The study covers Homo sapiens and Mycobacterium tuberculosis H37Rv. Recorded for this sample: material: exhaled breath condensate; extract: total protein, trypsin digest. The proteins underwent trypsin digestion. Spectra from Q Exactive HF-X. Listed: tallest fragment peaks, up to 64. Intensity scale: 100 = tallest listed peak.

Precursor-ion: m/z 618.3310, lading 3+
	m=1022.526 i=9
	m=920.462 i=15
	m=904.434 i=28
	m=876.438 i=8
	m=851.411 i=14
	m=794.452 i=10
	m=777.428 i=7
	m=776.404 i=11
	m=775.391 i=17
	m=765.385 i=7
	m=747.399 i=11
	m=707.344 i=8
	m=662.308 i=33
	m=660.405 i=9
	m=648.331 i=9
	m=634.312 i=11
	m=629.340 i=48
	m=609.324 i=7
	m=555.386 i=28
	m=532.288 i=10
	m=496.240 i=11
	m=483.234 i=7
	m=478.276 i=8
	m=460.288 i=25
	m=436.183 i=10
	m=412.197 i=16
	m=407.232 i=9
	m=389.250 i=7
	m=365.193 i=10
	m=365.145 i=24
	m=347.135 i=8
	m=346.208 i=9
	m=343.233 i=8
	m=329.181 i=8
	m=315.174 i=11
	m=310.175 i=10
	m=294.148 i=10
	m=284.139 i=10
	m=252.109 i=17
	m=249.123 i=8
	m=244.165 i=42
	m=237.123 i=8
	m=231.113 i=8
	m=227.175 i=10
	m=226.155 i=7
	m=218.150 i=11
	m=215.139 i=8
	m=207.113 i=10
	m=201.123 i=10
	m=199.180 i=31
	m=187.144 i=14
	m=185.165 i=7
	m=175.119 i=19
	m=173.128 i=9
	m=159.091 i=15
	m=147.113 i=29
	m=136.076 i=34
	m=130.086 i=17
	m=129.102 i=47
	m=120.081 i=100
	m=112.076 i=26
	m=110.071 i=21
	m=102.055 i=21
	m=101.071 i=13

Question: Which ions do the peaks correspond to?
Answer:
147.113 → y1
218.150 → y2
346.208 → y3
532.288 → y4
629.340 → y5
315.174 → y5++
776.404 → y6
920.462 → y8
227.175 → b2
478.276 → b5
777.428 → b8
129.102 → y1-H2O
130.086 → y1-NH3
201.123 → y2-NH3
329.181 → y3-NH3
199.180 → a2
252.109 → GGH internal
365.193 → LGGH internal
412.197 → PWQ internal
483.234 → PWQA internal
101.071 → Q immonium
110.071 → H immonium
120.081 → F immonium
159.091 → W immonium

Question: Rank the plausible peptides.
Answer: ILGGHLDAK(fo)GSFPWQAK
Conf.: very likely

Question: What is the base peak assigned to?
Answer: m/z 120.081 is identified as F immonium, representing the immonium ion of phenylalanine.

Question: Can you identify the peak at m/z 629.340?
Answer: Peak at m/z 629.340, assigned y5: the last 5 residues (PWQAK), charge 1+.

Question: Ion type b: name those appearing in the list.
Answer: b2, b5 and b8.

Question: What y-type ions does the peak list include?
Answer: y1, y2, y3, y4, y5, y6 and y8.